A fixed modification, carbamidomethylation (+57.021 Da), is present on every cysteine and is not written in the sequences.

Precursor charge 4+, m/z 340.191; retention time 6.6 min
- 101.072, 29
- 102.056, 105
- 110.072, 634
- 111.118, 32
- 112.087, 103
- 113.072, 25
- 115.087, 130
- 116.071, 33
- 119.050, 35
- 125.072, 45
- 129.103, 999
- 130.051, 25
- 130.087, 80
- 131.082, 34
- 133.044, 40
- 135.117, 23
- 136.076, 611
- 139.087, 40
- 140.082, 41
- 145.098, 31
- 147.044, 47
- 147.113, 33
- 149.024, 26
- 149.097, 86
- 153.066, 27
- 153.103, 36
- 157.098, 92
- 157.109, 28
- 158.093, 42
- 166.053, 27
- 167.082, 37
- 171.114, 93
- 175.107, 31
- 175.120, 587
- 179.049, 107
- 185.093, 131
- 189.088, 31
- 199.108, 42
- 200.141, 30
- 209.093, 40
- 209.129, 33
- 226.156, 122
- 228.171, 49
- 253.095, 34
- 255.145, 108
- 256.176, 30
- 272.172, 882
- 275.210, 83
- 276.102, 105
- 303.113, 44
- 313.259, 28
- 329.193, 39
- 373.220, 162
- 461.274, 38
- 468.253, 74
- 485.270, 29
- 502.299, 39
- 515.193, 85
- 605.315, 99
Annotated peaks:
175.120 y1
272.172 y2
373.220 y3
226.156 b2
485.270 b5
157.109 y1-H2O
158.093 y1-NH3
255.145 y2-NH3
209.129 b2-NH3
199.108 b4-NH3(2+)
112.087 imm R-NH3
First choice: KPTSAKPSSTTPR (90%)
PTMs: none; Chemical formula: C57H100N18O20; Intensity explained: 32%; Bond coverage: 5 of 12; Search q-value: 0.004; From protein: Microtubule-associated protein 4 (MAP4, P27816); Species: Homo sapiens

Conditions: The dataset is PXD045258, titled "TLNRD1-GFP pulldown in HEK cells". Origin (species): Homo sapiens. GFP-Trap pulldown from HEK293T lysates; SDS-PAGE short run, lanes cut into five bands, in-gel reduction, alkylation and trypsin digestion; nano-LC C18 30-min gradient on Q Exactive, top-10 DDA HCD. Digestion enzyme: trypsin. The spectra come from Orbitrap Fusion Lumos, and fragmentation was by HCD.